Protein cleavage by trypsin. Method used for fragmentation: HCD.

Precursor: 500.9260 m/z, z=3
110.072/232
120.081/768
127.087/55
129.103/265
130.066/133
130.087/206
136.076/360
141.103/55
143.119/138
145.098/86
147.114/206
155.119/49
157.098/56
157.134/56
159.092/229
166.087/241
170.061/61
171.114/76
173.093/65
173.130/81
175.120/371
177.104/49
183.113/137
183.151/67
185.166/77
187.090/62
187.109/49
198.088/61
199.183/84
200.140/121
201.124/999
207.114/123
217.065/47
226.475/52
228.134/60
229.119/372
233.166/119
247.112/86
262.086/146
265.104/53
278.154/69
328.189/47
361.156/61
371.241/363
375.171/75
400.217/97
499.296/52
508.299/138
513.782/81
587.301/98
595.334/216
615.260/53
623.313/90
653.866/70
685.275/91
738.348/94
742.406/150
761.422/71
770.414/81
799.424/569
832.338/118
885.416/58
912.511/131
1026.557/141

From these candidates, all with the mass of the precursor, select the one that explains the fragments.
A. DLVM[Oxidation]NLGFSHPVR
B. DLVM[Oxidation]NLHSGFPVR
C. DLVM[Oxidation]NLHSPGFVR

A, which is DLVM[Oxidation]NLGFSHPVR. The matched b and y ions number 13 for A, 10 for B and 9 for C.

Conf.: 0.99
Assignments:
175.120 → y1 +R
371.241 → y3 +PV
508.299 → y4 +H
595.334 → y5 +S
742.406 → y6 +F
799.424 → y7 +G
400.217 → y7^2+
912.511 → y8 +L
1026.557 → y9 +N
513.782 → y9^2+
587.301 → y10^2+ +M[Oxidation]
229.119 → b2 +DL
328.189 → b3 +V
201.124 → a2
143.119 → internal-LG-CO
171.114 → internal-LG
200.140 → internal-NL-CO
228.134 → internal-NL
247.112 → internal-VM[Oxidation]
262.086 → internal-M[Oxidation]N
361.156 → internal-VM[Oxidation]N
375.171 → internal-M[Oxidation]NL
110.072 → imm H
120.081 → imm F